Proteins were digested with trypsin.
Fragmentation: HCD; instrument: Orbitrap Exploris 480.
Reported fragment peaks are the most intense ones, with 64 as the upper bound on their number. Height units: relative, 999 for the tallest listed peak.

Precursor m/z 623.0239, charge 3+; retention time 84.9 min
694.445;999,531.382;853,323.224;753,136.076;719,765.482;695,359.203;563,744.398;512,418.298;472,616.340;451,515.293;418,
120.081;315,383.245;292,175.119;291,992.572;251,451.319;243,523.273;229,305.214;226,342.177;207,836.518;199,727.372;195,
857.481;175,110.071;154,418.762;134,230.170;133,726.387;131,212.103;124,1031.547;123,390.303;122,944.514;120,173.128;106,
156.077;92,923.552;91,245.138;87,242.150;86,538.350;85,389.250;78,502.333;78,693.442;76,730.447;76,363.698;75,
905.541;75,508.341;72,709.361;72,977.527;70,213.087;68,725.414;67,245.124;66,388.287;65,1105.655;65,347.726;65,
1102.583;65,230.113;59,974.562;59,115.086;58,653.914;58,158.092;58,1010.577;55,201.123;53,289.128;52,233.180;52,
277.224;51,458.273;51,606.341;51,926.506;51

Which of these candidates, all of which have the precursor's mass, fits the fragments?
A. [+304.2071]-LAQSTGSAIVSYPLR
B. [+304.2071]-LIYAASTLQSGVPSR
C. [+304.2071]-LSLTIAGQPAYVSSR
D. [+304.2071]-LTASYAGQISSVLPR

B, that is, [+304.2071]-LIYAASTLQSGVPSR. For the b and y ions, the match counts are 2 for A, 13 for B, 2 for C and 2 for D.

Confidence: near certain
Labelled peaks:
* 175.119 = y1
* 359.203 = y3
* 458.273 = y4
* 515.293 = y5
* 944.514 = y9
* 1031.547 = y10
* 1102.583 = y11
* 418.298 = b1
* 531.382 = b2
* 694.445 = b3
* 765.482 = b4
* 836.518 = b5
* 923.552 = b6
* 158.092 = y1-NH3
* 245.124 = y2-NH3
* 342.177 = y3-NH3
* 926.506 = y9-H2O
* 905.541 = b6-H2O
* 390.303 = a1
* 212.103 = int AAS-H2O
* 230.113 = int AAS
* 242.150 = int LQ
* 136.076 = imm Y
* 305.214 = cleaved tag